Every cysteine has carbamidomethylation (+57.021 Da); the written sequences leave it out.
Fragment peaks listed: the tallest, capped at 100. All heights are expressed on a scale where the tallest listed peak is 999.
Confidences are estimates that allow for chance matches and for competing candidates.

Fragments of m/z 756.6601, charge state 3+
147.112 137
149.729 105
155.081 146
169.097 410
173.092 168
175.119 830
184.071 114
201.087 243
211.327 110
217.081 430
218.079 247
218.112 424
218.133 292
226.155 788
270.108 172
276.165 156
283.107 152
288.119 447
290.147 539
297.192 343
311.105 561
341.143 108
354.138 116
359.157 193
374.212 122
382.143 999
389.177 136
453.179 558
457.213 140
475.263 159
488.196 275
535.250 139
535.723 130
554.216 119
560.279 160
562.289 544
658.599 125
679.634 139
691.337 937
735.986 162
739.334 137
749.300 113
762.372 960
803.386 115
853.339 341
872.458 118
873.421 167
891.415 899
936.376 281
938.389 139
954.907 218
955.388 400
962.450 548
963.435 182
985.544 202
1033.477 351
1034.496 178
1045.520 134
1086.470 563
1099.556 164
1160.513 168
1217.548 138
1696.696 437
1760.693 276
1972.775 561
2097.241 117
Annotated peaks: 175.119 y1, 276.165 y2, 475.263 y4, 562.289 y5, 691.337 y6, 762.372 y7, 891.415 y8, 962.450 y9, 1033.477 y10, 217.081 b2, 288.119 b3, 359.157 b4, 488.196 b5, 270.108 b3-H2O, 341.143 b4-H2O
Ranking:
- SEAAEAGNGAETM(+15.99)AAEAESAQTR (confidence 0.99)
Modified residues: oxidation on M13
Theoretical neutral mass: 2266.9608 Da
Precursor error: -1.0 ppm
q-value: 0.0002
Protein: A-kinase anchor protein 8 (AKAP8, O43823)
Protein positions: 644-666
Organism: Homo sapiens
Order not fixed by the main ion series: S1-E2, A6-M13, A20-Q21

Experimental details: The origin of the sample is Homo sapiens. Recorded for this sample: material: cells; extract: streptavidin pull-down of biotinylated proteins. enzyme=trypsin. Recorded on Q Exactive HF. Processing: isotope clusters collapsed and converted to charge 1; other peaks left as measured.